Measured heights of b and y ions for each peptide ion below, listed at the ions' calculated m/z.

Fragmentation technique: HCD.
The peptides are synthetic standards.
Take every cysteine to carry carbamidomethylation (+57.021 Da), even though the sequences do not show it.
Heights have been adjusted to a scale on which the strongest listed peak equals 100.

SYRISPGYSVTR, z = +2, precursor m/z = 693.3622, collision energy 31
175.119|100 = y1
779.405|100 = y7
866.437|100 = y8
407.204|50 = b3
979.521|50 = y9

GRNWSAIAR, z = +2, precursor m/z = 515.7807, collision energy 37
175.119|100 = y1
672.321|60 = b6
517.309|58 = y5
817.432|48 = y7
703.389|35 = y6
785.405|33 = b7
856.442|22 = b8
430.277|20 = y4
214.130|14 = b2
246.156|14 = y2
359.240|9 = y3
487.270|7 = y8++
601.284|7 = b5
328.173|4 = b3
336.664|4 = b6++

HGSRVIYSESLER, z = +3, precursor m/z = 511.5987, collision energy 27
698.365|100 = y12++
504.278|15 = y4
720.352|15 = y6
325.690|13 = b6++
669.854|13 = y11++
175.119|12 = y1
407.222|12 = b7++
515.259|12 = b9++
558.775|12 = b10++
883.416|11 = y7
633.320|9 = y5
679.839|9 = b12++
450.738|7 = b8++
195.088|5 = b2
650.373|5 = b6
615.317|3 = b11++
219.614|2 = b4++
269.148|2 = b5++
304.162|2 = y2
417.246|2 = y3
442.211|2 = y7++
813.437|2 = b7
996.500|2 = y8
360.680|1 = y6++
1095.568|1 = y9

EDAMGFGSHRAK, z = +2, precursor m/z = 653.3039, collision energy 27
531.269|100 = y10++
859.453|83 = y8
655.363|62 = y6
316.114|55 = b3
495.751|31 = y9++
802.432|27 = y7
430.230|23 = y8++
245.077|22 = b2
588.783|21 = y11++
580.251|18 = b11++
990.494|18 = y9
511.310|14 = y4
374.251|12 = y3
598.342|12 = y5
218.150|9 = y2
1061.531|8 = y10
544.733|7 = b10++
147.113|6 = y1
504.176|6 = b5
1088.458|6 = b10
401.720|5 = y7++
651.244|5 = b6
447.154|4 = b4
1159.495|4 = b11
708.266|2 = b7
932.357|2 = b9
1176.558|2 = y11
795.298|1 = b8

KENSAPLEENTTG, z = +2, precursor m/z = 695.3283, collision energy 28
530.257|100 = b5
607.288|51 = b11++
860.400|51 = y8
177.087|45 = y2
869.436|43 = b8
998.479|35 = b9
740.394|30 = b7
1112.522|24 = b10
1213.570|20 = b11
657.812|11 = b12++
278.135|10 = y3
372.188|8 = b3
258.145|6 = b2
931.437|6 = y9
459.220|5 = b4
556.765|5 = b10++

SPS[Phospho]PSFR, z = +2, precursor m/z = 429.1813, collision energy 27
506.272|100 = y4
185.092|31 = b2
253.640|22 = y4++
409.219|12 = y3
175.119|5 = y1
352.090|4 = b3
322.187|3 = y2

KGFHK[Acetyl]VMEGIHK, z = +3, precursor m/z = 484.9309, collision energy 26
662.845|100 = y11++
714.360|85 = y6
370.216|69 = b6++
320.682|59 = b5++
813.429|38 = y7
583.320|37 = y5
653.840|34 = b11++
454.277|32 = y4
470.251|32 = b4
147.113|27 = y1
435.736|24 = b7++
492.271|24 = y8++
284.172|22 = y2
640.357|22 = b5
560.800|16 = y9++
500.258|14 = b8++
739.425|13 = b6
1169.614|13 = b10
357.684|11 = y6++
528.768|11 = b9++
235.629|5 = b4++
634.334|5 = y10++
983.534|4 = y8
1056.530|4 = b9

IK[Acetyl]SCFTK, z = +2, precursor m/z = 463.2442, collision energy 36
642.292|100 = y5
812.397|75 = y6
248.160|44 = y2
395.229|35 = y3
147.113|34 = y1
555.260|25 = y4
284.197|22 = b2
406.702|7 = y6++
371.229|5 = b3
531.260|3 = b4

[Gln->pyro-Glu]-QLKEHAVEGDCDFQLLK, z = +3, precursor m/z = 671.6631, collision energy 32
690.357|100 = b6
310.164|95 = b5++
345.682|87 = b6++
147.113|79 = y1
619.320|77 = b5
260.197|73 = y2
789.425|55 = b7
683.291|53 = b12++
1095.514|48 = y9
648.408|44 = y5
763.435|43 = y6
373.281|41 = y3
545.762|35 = b10++
1224.557|34 = y10
923.466|29 = y7
395.216|28 = b7++
459.738|24 = b8++
501.340|20 = y4
820.854|20 = b14++
1090.516|20 = b10
918.468|19 = b8
1038.492|15 = y8
482.261|13 = b4
756.825|13 = b13++
462.236|12 = y7++
225.123|11 = b2
766.364|9 = y13++
488.248|8 = b9++
625.777|7 = b11++
1323.625|7 = y11
877.396|6 = b15++
1365.574|6 = b12
353.218|5 = b3
975.489|5 = b9
1512.642|5 = b13
382.221|4 = y6++

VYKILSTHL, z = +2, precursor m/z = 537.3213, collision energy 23
406.255|100 = y7++
683.409|82 = y6
811.504|72 = y7
570.325|61 = y5
471.774|59 = b8++
457.241|41 = y4
487.787|41 = y8++
504.318|37 = b4
263.139|31 = b2
617.402|21 = b5
391.234|15 = b3
269.161|13 = y2
974.567|11 = y8
132.102|9 = y1
370.208|5 = y3
942.541|5 = b8
805.482|4 = b7

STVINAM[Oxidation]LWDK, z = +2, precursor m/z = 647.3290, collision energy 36
448.219|100 = y3
893.419|94 = y7
189.087|83 = b2
561.303|51 = y4
1006.503|51 = y8
262.140|49 = y2
779.376|40 = y6
288.155|34 = b3
708.339|26 = y5
147.113|23 = y1
447.213|17 = y7++
1105.571|11 = y9
401.239|2 = b4

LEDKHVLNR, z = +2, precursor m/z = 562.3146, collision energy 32
638.373|100 = y5
441.251|55 = y7++
501.314|48 = y4
383.738|32 = y6++
402.246|32 = y3
319.690|29 = y5++
505.773|26 = y8++
881.495|26 = y7
175.119|16 = y1
243.134|13 = b2
358.161|13 = b3
766.468|13 = y6
289.162|10 = y2
722.383|10 = b6
486.256|3 = b4
835.467|3 = b7
1010.538|3 = y8

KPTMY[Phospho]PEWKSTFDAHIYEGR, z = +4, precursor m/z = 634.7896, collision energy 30
524.246|100 = y4
423.217|89 = y7++
637.330|88 = y5
803.352|76 = y19+++
648.304|74 = y11++
226.155|45 = b2
918.439|41 = y15++
771.001|39 = y18+++
927.368|31 = b7
387.698|29 = y6++
232.140|26 = y2
846.362|26 = b13++
712.352|25 = y12++
693.638|23 = y16+++
881.881|23 = b14++
537.263|21 = y13+++
1113.448|19 = b8
633.943|18 = b15+++
774.389|16 = y6
805.392|14 = y13++
737.319|13 = y17+++
845.426|13 = y7
361.183|11 = y3
604.788|11 = y10++
554.265|10 = y9++
612.629|10 = y15+++
1039.954|10 = y16++
475.237|7 = y12+++
960.453|7 = y8
480.730|6 = y8++
1105.474|6 = y17++
175.119|5 = y1
671.637|5 = b16+++
1295.601|5 = y11
458.243|4 = b4
621.275|4 = b9++
319.169|3 = y5++
1155.998|3 = y18++